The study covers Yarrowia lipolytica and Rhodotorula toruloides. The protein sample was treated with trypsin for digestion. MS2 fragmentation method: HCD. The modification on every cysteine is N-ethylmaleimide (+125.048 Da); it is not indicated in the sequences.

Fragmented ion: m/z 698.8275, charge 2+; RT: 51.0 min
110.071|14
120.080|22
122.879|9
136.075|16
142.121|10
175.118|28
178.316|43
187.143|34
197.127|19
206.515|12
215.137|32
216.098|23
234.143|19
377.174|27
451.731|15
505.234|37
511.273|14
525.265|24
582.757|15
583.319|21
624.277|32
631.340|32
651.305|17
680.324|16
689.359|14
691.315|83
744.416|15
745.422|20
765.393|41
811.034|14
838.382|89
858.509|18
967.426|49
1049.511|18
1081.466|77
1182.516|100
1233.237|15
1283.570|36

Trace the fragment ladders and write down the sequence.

The precursor sits at m/z 698.8275 with charge 2+, so the neutral mass is 1395.640 Da.

Reading the y ions from the C-terminus, with water plus a proton (19.018) as the start:
y1 175.118: +156.100 = R
y3 377.174: +202.056 = maybe D + S; order not shown
y4 505.234: +128.060 = Q
y5 691.315: +186.081 = W
y6 838.382: +147.067 = F
y7 967.426: +129.044 = E
y8 1081.466: +114.040 = N
y9 1182.516: +101.050 = T
y10 1283.570: +101.054 = T
How far from the last y ion to MH+? 113.08 = L/I

These steps get as far as LTTNEFWQ<202.056>R, leaving the gaps open. L is written for L/I.

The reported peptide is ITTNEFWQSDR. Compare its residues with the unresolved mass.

202.056: SD, 202.059 by calculation
Whole peptide: calculated 1395.642 Da, measured 1395.640.

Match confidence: confident, 99%
Peaks accounted for:
y1	175.118
y3	377.174
y4	505.234
y5	691.315
y6	838.382
y7	967.426
y8	1081.466
y9	1182.516
y10	1283.570
b2	215.137
y9-H2O++	582.757
b2-H2O	197.127
a2	187.143
int. TN	216.098
F immonium	120.080